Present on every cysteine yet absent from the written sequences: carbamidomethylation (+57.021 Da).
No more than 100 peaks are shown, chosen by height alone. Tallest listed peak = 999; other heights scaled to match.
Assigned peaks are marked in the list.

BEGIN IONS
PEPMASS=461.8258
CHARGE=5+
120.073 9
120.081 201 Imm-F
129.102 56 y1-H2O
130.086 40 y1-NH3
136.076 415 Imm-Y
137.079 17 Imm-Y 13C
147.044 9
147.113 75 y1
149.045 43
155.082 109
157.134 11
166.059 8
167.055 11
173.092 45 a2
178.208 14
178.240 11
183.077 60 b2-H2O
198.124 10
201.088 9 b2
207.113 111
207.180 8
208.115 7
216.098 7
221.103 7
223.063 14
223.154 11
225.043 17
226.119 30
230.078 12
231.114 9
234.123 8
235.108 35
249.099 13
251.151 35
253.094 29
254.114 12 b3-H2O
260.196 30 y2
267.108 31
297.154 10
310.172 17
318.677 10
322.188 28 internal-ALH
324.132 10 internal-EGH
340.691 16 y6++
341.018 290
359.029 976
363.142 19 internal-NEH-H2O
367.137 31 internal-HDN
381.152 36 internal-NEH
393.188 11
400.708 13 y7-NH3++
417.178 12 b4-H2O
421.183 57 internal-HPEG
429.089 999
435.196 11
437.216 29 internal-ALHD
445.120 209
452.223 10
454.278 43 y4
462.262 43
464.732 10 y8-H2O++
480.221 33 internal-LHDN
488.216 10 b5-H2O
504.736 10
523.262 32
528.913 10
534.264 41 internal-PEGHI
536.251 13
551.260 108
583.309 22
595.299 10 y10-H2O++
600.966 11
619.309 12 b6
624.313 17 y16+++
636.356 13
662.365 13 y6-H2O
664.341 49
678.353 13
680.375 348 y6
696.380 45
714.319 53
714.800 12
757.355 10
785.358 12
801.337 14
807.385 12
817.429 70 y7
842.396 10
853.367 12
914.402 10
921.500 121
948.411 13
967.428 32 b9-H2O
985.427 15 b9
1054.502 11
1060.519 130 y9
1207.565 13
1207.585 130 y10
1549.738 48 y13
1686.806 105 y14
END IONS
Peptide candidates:
  EAAYALHDNLFNEHPEGHIK (confidence 0.99)
Modified residues: none | Chemical formula: C103H149N29O32 | Precursor mass error: +0.1 ppm | Explained intensity: 37% | Bonds covered: 12 of 19 | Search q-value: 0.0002 | Protein: Cytochrome P450 306a1 (LOC113504562, A0A7E5WPN3) | Protein's organism: Trichoplusia ni | Order taken from the database: E1-A2, A3-Y4, A5-L6, D8-N9, N12-E13, P15-E16, G17-H18

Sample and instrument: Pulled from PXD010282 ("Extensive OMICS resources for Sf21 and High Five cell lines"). Organisms in this study: Spodoptera frugiperda and Trichoplusia ni. The peptides result from digestion with trypsin. The software merged each recognised isotope cluster into one peak at charge 1.